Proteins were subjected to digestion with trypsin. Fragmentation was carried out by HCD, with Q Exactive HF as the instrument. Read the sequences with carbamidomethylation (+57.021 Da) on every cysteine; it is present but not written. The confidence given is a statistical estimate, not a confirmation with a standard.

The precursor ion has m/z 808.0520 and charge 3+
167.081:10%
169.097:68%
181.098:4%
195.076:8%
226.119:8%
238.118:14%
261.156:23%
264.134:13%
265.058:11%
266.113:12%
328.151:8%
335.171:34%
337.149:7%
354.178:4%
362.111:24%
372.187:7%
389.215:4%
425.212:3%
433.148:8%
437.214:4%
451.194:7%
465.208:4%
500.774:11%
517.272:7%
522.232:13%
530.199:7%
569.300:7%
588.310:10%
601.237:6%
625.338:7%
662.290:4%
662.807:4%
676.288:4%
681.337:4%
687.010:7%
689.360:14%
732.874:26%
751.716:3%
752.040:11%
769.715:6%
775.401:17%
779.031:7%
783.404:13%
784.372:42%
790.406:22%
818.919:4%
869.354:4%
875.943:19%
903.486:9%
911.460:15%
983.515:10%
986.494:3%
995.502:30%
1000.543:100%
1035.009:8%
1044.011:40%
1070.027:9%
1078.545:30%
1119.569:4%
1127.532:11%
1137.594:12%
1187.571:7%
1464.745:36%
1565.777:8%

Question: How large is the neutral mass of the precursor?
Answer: (m/z − 1.00728) × 3 = 2421.134 Da.

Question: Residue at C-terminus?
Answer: Lysine (K).

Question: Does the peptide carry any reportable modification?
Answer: Yes, this peptide carries phosphorylation on S4.

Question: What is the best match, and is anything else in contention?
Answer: APPS(ph)PAANATPTEHPLTTAQQNK (0.99)

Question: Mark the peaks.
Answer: 169.10 (b2), 261.16 (y2), 265.06 (internal PS(ph)), 328.15 (internal PTE), 335.17 (b4-H3PO4), 354.18 (internal PAAN), 362.11 (internal PPS(ph)), 372.19 (y3-NH3), 389.22 (y3), 425.21 (internal PAANA), 433.15 (b4), 465.21 (internal PTEH), 500.77 (y9^2+), 517.27 (y4), 530.20 (b5), 569.30 (y10^2+), 588.31 (y5), 601.24 (b6), 689.36 (y6), 732.87 (y13^2+), 775.40 (precursor-H3PO4^3+), 783.40 (y14^2+), 784.37 (y22^3+), 790.41 (y7), 818.92 (y15^2+), 875.94 (y16^2+), 903.49 (y8), 911.46 (y17^2+), 983.52 (y9-NH3), 986.49 (y19-H2O^2+), 995.50 (y19^2+), 1000.54 (y9), 1078.55 (y21-H3PO4^2+), 1127.53 (y21^2+), 1137.59 (y10), 1187.57 (b13-H3PO4), 1464.75 (y13), 1565.78 (y14)